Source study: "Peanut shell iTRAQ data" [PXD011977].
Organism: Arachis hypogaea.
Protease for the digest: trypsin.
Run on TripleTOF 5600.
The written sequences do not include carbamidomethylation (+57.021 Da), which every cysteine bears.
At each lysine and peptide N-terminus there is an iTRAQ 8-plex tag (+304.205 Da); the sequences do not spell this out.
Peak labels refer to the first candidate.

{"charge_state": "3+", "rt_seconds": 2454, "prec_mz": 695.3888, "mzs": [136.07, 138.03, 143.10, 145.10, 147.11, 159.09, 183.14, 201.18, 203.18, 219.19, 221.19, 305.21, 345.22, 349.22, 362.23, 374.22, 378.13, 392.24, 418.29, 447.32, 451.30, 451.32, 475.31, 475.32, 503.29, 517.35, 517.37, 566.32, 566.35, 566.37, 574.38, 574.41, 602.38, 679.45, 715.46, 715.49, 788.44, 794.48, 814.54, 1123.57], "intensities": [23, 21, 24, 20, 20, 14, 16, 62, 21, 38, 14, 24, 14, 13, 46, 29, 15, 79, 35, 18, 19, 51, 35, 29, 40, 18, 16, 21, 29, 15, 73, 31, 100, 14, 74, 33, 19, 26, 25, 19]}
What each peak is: 451.32 is y1 +K | 566.35 is y2 +D | 1123.57 is y7 | 392.24 is b1 +S | 602.38 is b3 +PI | 715.46 is b4 +I | 814.54 is b5 +V | 574.38 is a3
Hits: {"SPIIVFDDVDIDK": "almost certain"}
PTMs: only the fixed ones | Chemical formula: C81[13C]14H154N20[15N]2O29 | Neutral mass: 2083.145 Da | Stretches of unproven order: P2-I3, D7-I11